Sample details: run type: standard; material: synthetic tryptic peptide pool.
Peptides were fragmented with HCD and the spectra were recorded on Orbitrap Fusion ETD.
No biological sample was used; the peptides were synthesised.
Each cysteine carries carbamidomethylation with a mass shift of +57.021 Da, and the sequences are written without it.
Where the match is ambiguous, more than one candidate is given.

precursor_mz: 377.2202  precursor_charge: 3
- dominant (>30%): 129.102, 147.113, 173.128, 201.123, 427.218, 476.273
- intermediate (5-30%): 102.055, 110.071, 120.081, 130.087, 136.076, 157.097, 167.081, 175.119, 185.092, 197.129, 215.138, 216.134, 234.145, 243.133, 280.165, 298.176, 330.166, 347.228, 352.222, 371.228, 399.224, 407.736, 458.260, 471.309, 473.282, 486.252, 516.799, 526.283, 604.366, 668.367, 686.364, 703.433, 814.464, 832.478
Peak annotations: [(147.113, "y1 +K"), (234.145, "y2 +S"), (347.228, "y3 +L"), (476.273, "y4 +E"), (604.366, "y5 +K"), (703.433, "y6 +V"), (352.222, "y6^2"), (832.478, "y7 +E"), (473.282, "y8^2 +L"), (516.799, "y9^2 +S"), (185.092, "b2 +PS"), (298.176, "b3 +L"), (427.218, "b4 +E"), (526.283, "b5 +V"), (129.102, "y1-H2O"), (130.087, "y1-NH3"), (216.134, "y2-H2O"), (458.260, "y4-H2O"), (814.464, "y7-H2O"), (407.736, "y7-H2O^2"), (167.081, "b2-H2O"), (280.165, "b3-H2O"), (157.097, "a2"), (399.224, "a4"), (173.128, "internal SL-CO"), (201.123, "internal SL"), (215.138, "internal LE-CO"), (243.133, "internal LE"), (330.166, "internal SLE"), (371.228, "internal KEL"), (486.252, "internal EVKE"), (102.055, "immonium E")]
Interpretation: PSLEVKELSK
How sure: 0.99
Chemical formula: C50H88N12O17
Theoretical neutral mass: 1128.6390 Da
Error: -0.2 ppm
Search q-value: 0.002
Cleavage: one end was not made by the enzyme
Stretches of unproven order: none